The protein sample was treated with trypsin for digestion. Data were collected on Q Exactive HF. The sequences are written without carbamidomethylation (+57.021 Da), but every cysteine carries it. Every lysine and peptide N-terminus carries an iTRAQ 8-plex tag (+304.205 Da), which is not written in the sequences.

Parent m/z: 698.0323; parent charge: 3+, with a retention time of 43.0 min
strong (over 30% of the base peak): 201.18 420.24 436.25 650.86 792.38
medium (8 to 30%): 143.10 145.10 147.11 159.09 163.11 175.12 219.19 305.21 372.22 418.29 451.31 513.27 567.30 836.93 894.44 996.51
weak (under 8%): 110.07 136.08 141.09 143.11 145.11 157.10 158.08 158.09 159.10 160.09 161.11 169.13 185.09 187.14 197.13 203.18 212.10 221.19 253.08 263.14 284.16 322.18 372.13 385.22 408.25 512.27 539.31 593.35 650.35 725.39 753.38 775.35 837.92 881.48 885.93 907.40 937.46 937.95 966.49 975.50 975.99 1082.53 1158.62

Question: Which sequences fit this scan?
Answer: {"DFWKDPNCVFR": "confident, 99%"}

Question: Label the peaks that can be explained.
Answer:
792.38	y6
420.24	b1
650.86	b5²⁺
175.12	y1
567.30	b2
159.09	imm. W
836.93	y10²⁺
753.38	b3
881.48	internal FWKD
539.31	a2
907.40	y7
372.13	internal PNC
775.35	y6-NH3
593.35	b4²⁺
322.18	y2
725.39	a3
158.09	y1-NH3

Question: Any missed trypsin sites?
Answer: The number of missed sites is 1: after K4.

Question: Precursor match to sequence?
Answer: Against the calculated m/z of 698.0347, the error is -3.4 ppm.

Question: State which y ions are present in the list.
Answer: y1, y2, y6, y7 and y10.

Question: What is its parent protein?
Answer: Thioredoxin domain-containing protein 17 (C7M84_022620, A0A423U666), residues 75 to 85; number of other genes with the same peptide: 1.